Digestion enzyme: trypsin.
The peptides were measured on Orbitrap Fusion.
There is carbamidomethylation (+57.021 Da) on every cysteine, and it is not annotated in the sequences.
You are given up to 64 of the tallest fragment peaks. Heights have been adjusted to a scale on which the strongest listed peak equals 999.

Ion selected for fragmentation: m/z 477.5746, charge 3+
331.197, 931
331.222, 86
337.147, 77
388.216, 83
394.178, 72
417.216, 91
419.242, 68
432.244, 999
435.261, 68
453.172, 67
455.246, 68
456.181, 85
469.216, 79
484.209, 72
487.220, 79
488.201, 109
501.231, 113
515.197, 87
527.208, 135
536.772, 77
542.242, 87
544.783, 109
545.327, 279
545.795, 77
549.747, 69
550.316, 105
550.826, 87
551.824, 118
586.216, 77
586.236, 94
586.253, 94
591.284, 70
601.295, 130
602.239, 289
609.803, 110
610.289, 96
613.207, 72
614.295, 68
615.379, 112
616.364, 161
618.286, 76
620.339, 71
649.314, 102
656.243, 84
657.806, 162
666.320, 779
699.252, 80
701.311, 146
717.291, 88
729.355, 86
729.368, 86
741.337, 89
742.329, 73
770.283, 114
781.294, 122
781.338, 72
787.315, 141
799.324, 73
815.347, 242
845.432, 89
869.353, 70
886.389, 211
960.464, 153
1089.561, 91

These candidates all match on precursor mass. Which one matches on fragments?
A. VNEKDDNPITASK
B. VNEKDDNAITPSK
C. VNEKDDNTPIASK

B, i.e. VNEKDDNAITPSK.

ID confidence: 0.99
Fragment assignments:
  331.197 y3
  432.244 y4
  488.201 internal-EKDD
  542.242 b10-NH3 2+
  544.783 y10 2+
  545.327 y5
  616.364 y6
  657.806 y12-NH3 2+
  666.320 y12 2+
  701.311 b6
  815.347 b7
  845.432 y8
  869.353 b8-NH3
  886.389 b8
  960.464 y9